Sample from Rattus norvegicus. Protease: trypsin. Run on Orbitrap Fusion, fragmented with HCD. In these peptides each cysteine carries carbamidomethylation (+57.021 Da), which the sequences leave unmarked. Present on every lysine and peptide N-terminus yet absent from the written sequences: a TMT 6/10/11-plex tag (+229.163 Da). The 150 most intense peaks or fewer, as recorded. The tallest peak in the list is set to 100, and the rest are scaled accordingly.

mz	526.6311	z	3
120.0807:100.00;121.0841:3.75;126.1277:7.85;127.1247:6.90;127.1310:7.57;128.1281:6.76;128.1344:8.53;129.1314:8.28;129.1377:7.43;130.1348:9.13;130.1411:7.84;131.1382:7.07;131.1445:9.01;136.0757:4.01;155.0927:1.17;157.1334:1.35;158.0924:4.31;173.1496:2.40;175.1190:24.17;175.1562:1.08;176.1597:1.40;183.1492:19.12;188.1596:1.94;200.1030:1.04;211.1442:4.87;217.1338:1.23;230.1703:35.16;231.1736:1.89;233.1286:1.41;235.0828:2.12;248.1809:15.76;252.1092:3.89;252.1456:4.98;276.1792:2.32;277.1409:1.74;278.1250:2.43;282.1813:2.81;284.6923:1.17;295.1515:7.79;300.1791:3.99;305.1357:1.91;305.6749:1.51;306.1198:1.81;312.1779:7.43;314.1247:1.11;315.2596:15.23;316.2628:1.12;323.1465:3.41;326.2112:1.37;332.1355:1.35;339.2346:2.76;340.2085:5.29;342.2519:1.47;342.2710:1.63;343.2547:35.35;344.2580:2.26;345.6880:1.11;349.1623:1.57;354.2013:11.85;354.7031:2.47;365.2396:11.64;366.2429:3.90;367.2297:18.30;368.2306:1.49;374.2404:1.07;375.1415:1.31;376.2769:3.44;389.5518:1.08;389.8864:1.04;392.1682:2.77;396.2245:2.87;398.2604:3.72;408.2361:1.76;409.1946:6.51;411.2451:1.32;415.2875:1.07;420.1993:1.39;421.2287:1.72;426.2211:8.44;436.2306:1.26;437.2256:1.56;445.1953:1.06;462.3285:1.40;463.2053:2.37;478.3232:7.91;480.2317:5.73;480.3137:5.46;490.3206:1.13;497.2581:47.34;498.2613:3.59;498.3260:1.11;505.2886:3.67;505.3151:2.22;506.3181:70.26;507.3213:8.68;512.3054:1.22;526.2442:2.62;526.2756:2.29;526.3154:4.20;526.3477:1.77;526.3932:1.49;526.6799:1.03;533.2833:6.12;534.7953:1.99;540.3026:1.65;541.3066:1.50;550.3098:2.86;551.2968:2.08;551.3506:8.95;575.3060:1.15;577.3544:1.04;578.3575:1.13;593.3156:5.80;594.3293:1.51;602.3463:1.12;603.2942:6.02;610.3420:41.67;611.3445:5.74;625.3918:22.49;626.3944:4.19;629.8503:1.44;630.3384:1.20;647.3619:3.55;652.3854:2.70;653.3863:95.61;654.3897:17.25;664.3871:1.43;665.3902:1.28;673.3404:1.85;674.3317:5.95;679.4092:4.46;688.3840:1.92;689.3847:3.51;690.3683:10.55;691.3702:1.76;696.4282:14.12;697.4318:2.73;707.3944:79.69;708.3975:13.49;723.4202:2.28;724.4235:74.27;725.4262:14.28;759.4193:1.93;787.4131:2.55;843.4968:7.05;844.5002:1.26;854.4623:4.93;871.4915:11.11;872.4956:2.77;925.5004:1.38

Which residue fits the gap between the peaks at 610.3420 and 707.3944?
The gap amounts to 97.0524; the matching residue is proline (P) at residue mass 97.0528.

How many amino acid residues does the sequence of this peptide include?
Residues: 11.

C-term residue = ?
Arginine (R).

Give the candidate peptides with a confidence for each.
  IYFAFPLANHR (prob. 99%)

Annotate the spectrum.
[(120.08, "imm. F"), (653.39, "b3"), (707.39, "y6"), (724.42, "b4"), (506.32, "b2"), (497.26, "y4"), (610.34, "y5"), (343.25, "b1"), (230.17, "whole tag"), (175.12, "y1"), (625.39, "a3"), (183.15, "internal-PL-CO"), (654.39, "b3 M+1"), (315.26, "a1"), (725.43, "b4 M+1"), (696.43, "a4"), (708.40, "y6 M+1"), (354.20, "y6++"), (871.49, "b5"), (690.37, "y6-NH3"), (130.13, "tag reporter"), (131.14, "tag reporter"), (507.32, "b2 M+1"), (128.13, "tag reporter"), (426.22, "y3"), (129.13, "tag reporter"), (478.32, "a2"), (126.13, "tag reporter"), (130.14, "tag reporter"), (295.15, "y2-NH3"), (127.13, "tag reporter"), (129.14, "tag reporter"), (312.18, "y2"), (131.14, "tag reporter"), (843.50, "a5"), (127.12, "tag reporter"), (128.13, "tag reporter"), (409.19, "y3-NH3"), (533.28, "internal-PLANH"), (593.32, "y5-NH3"), (611.34, "y5 M+1"), (480.23, "y4-NH3"), (854.46, "y7"), (211.14, "internal-PL"), (158.09, "y1-NH3"), (626.39, "a3 M+1"), (136.08, "imm. Y"), (252.11, "internal-NH"), (121.08, "imm. F M+1"), (498.26, "y4 M+1"), (323.15, "internal-ANH"), (396.22, "internal-PLAN"), (282.18, "internal-PLA"), (872.50, "b5 M+1"), (697.43, "a4 M+1"), (354.70, "y6++ M+1"), (344.26, "b1 M+1"), (231.17, "whole tag M+1"), (691.37, "y6-NH3 M+1"), (305.67, "y5++"), (925.50, "y8"), (844.50, "a5 M+1"), (436.23, "internal-LANH"), (316.26, "a1 M+1"), (345.69, "y6-NH3++")]

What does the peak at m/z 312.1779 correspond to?
The ion y2 accounts for m/z 312.1779: the last 2 residues (HR), charge 1+.